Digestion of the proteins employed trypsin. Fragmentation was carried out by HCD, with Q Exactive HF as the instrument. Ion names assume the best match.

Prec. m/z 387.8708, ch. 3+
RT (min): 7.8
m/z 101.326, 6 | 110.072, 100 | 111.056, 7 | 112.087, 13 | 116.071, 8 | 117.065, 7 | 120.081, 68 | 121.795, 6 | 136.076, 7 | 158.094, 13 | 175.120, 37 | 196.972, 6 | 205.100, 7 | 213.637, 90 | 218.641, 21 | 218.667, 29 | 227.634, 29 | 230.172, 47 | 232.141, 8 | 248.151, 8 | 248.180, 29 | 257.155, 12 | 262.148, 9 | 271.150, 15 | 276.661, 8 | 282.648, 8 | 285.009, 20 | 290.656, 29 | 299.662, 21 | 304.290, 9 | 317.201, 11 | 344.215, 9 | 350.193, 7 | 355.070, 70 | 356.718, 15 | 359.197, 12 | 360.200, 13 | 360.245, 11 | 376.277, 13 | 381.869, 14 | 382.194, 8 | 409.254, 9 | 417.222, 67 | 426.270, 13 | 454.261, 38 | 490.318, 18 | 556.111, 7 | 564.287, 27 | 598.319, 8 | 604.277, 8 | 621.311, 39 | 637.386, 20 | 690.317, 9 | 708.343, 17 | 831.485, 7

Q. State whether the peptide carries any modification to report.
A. Yes. Modification list: a TMT 6/10/11-plex tag on the N-terminus.

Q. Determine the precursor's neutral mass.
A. Result 1160.591 Da; calc: (m/z − 1.00728) × 3.

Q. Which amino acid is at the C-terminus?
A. Arginine [R].

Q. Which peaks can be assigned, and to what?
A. y1 = 175.12; y2 = 232.14; y3 = 360.20; y4 = 417.22; y5 = 564.29; y5(2+) = 282.65; y6 = 621.31; y7 = 708.34; b1 = 317.20; b2 = 454.26; b2(2+) = 227.63; b3(2+) = 271.15; b4 = 598.32; b4(2+) = 299.66; y1-17 = 158.09; y6-17 = 604.28; b3-18(2+) = 262.15; b4-18(2+) = 290.66; a2 = 426.27; prec-18(3+) = 381.87; prec-17(3+) = 382.19; immonium H = 110.07; immonium R-17 = 112.09; immonium F = 120.08; tag ion = 230.17

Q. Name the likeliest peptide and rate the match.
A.
  [+229.1629]-SHSGFGQGR: 0.99

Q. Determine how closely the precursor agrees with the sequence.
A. theoretical_mz=387.8703; error=+1.4 ppm.

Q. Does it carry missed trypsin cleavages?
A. Zero.